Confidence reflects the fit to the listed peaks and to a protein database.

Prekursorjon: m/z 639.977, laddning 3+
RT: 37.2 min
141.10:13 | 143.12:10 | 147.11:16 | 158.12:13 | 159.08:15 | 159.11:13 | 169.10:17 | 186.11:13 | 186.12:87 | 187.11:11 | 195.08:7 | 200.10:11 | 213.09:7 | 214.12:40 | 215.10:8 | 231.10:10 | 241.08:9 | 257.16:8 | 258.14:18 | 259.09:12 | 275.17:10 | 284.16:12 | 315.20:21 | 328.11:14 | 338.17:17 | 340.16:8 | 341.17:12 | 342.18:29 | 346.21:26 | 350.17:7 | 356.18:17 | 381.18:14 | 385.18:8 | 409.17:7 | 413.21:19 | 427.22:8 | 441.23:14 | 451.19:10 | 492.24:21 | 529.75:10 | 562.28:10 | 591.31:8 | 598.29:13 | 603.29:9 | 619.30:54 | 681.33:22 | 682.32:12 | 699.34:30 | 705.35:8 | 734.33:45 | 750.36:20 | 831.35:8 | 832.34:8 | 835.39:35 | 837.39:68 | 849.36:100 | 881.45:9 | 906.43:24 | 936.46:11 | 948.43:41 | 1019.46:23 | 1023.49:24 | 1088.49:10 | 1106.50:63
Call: NVQAGQTISAVDDGSEAQK
Probability correct: 99%
Alternatives: none in contention
Elemental formula: C77H128N24O33
Cleavages seen: 15 of 18
Protein's organism: Porites lobata
Stretches of unproven order: N1-V2, G5-Q6, S15-E16
Ion assignments: 147.11: y1+; 159.08: internal SA; 186.12: a2+; 187.11: internal VD-CO; 200.10: internal QA; 214.12: b2+; 215.10: internal VD; 257.16: y2-H2O+; 258.14: y2-NH3+; 275.17: y2+; 342.18: b3+; 346.21: y3+; 385.18: internal QAGQ; 413.21: b4+; 562.28: y5+; 598.29: b6+; 619.30: y6+; 681.33: b7-H2O+; 682.32: b7-NH3+; 699.34: b7+; 734.33: y7+; 831.35: y8-H2O+; 832.34: y8-NH3+; 849.36: y8+; 881.45: b9-H2O+; 948.43: y9+; 1019.46: y10+; 1088.49: y11-H2O+; 1106.50: y11+

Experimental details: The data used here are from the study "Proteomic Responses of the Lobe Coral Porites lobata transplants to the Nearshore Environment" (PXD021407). Origin (species): Porites lobata. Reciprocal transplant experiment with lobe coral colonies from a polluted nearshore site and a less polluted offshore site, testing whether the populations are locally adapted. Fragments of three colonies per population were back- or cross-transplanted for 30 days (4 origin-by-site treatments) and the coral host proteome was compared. Experimental condition: material: coral fragment; extract: host S9 post-mitochondrial protein fraction, tryptic digest. Proteins were proteolysed with trypsin. Spectra from Q Exactive, fragmentation method HCD.